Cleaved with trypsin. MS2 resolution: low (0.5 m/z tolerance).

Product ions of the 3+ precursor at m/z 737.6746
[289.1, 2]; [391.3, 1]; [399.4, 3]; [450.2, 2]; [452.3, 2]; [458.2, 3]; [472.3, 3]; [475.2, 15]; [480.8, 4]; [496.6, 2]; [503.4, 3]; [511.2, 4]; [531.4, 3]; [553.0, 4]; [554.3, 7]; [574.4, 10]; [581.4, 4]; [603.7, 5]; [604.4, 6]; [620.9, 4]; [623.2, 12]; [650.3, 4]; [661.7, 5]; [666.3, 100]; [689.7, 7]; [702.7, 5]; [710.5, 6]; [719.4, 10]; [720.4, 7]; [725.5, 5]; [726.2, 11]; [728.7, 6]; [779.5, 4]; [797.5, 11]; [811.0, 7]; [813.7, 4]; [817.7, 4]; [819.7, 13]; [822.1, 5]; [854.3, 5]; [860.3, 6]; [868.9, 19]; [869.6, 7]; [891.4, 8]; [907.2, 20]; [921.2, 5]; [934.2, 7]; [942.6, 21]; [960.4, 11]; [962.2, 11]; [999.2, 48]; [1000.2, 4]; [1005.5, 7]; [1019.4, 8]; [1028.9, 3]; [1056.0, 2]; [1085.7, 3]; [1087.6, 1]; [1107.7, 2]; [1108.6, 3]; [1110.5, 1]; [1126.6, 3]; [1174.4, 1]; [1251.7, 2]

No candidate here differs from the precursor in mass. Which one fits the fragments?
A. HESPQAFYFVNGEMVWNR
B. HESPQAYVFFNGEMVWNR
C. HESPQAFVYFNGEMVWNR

A
b and y ion matches: 21 for A, 14 for B and 15 for C.

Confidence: 0.99
Matched peaks: 868.9 b15(2+); 475.2 y3; 819.7 b14(2+); 962.2 b16(2+); 960.4 b8; 797.5 b7; 574.4 y4; 1019.4 b17(2+); 891.4 y7; 554.3 b9(2+); 1005.5 y8; 603.7 b10(2+); 480.8 b8(2+); 553.0 y9(2+); 650.3 b6; 458.2 y3-17; 399.4 b7(2+); 1251.7 y10